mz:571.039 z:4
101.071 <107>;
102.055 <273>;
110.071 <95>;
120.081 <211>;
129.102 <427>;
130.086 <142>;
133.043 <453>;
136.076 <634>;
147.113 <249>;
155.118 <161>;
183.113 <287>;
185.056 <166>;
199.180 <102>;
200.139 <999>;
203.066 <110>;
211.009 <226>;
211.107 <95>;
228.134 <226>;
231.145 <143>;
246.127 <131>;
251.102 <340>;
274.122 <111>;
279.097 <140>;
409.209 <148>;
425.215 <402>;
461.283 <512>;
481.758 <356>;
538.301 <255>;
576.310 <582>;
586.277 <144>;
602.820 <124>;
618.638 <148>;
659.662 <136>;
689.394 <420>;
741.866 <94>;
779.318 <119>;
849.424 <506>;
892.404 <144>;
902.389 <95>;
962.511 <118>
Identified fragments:
147.113 y(1) +K
461.283 y(4) +GTR
231.145 y(4)(2+)
576.310 y(5) +D
689.394 y(6) +L
849.424 y(7) +C(+57.02)
425.215 y(7)(2+)
962.511 y(8) +L
481.758 y(8)(2+)
538.301 y(9)(2+) +L
602.820 y(10)(2+) +E
741.866 y(12)(2+) +DY
200.139 b(2) +AK
129.102 y(1)-H2O
130.086 y(1)-NH3
183.113 b(2)-NH3
228.134 int. NL
246.127 int. LC(+57.02)-CO
251.102 int. DY-CO
274.122 int. LC(+57.02)
279.097 int. DY
102.055 imm(E)
133.043 imm(C(cam))
136.076 imm(Y)
Proposed peptides:
1. AKNLN(+0.98)EKDYELLC(+57.02)LDGTRK - 50%
2. AKN(+0.98)LNEKDYELLC(+57.02)LDGTRK - 35%
From protein: Serotransferrin (TF, P02787); Location: 570-588; Protein's organism: Homo sapiens

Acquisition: Source species: Homo sapiens. Frag. method: HCD.